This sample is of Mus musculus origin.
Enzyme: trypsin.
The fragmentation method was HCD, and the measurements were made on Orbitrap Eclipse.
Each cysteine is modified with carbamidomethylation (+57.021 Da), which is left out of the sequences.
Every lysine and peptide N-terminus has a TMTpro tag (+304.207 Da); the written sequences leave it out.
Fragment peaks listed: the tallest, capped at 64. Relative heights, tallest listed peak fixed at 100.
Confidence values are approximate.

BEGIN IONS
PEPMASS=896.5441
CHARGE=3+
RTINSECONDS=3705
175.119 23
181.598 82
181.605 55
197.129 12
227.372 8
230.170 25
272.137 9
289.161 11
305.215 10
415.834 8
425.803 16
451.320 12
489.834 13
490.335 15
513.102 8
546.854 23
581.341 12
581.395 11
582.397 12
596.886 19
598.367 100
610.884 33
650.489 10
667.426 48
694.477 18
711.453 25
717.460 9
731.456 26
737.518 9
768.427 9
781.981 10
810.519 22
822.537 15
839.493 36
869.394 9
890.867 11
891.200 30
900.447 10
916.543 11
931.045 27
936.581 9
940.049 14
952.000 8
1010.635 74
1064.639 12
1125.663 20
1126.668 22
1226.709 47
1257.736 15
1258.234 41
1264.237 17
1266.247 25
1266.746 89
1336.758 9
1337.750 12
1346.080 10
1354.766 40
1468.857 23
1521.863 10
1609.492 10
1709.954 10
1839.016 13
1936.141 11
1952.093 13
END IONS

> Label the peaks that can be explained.
175.119 -> y1+, 289.161 -> y2+, 598.367 -> y5+, 711.453 -> y6+, 810.519 -> y7+, 1010.635 -> y9+, 1125.663 -> y10+, 1226.709 -> y11+, 1354.766 -> y12+, 1709.954 -> y15+, 737.518 -> b1+, 425.803 -> b2++, 489.834 -> b3++, 546.854 -> b4++, 610.884 -> b5++, 667.426 -> b6++, 731.456 -> b7++, 781.981 -> b8++, 839.493 -> b9++, 272.137 -> y2-NH3+, 581.341 -> y5-NH3+, 1336.758 -> y12-H2O+, 1337.750 -> y12-NH3+, 931.045 -> b11-NH3++, 890.867 -> parent-NH3+++, 197.129 -> int(PV), 305.215 -> intact tag, 490.335 -> b3++ isotope, 891.200 -> parent-NH3+++ isotope, 1126.668 -> y10+ isotope

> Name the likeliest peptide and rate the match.
KLQNQLQTDLSVIPVINR (0.99)

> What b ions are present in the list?
b1, b2, b3, b4, b5, b6, b7, b8 and b9.

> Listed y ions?
y1, y2, y5, y6, y7, y9, y10, y11, y12 and y15.

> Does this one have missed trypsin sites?
Missed cleavages: 1; C-terminal to K1.

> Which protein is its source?
Aminopeptidase N (Anpep, P97449), residues 640 to 657.